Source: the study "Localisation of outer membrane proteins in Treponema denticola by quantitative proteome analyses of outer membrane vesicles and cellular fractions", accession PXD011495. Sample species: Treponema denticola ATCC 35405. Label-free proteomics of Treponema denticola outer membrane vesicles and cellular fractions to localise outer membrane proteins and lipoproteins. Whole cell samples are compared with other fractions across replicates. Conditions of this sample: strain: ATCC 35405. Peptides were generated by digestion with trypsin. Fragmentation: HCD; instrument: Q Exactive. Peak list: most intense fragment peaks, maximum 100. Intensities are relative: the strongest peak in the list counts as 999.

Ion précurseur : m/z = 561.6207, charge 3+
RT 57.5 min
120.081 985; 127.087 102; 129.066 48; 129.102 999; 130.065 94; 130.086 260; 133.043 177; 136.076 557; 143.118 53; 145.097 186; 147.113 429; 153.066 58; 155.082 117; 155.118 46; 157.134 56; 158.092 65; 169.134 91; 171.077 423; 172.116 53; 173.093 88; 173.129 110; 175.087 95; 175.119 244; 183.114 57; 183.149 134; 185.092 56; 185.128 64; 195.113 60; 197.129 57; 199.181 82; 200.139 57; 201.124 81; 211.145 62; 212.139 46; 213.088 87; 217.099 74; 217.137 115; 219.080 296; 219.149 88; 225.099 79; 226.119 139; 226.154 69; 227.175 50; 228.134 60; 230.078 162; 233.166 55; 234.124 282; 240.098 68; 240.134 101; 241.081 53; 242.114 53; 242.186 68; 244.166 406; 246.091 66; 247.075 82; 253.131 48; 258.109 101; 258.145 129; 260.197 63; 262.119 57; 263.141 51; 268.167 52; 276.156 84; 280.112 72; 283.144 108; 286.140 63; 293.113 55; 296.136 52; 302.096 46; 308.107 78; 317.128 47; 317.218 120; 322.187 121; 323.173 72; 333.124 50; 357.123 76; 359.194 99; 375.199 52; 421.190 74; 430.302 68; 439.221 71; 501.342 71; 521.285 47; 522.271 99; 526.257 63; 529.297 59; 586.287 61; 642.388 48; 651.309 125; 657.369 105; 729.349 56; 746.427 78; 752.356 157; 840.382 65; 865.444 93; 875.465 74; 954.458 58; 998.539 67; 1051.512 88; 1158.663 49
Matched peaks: Imm-F 120.081 | y(1)-H2O 129.102 | y(1)-NH3 130.086 | Imm-Y 136.076 | y(1) 147.113 | a(2) 234.124 | y(2)-H2O 258.145 | b(2) 262.119 | y(2) 276.156 | int(PPQ) 323.173 | b(3) 375.199 | y(3) 439.221 | y(8)^2 526.257 | y(4) 586.287 | y(5) 729.349 | y(6)-NH3 840.382 | y(7) 954.458 | y(8) 1051.512
Possible identities:
1. NFIKEPPQE(+14.02)FYEK - highly likely, 90%
Mods: methylation on E9; Explained intensity: 37%; Residues the ladder does not order: N1-F2, K4-E5, P7-Q8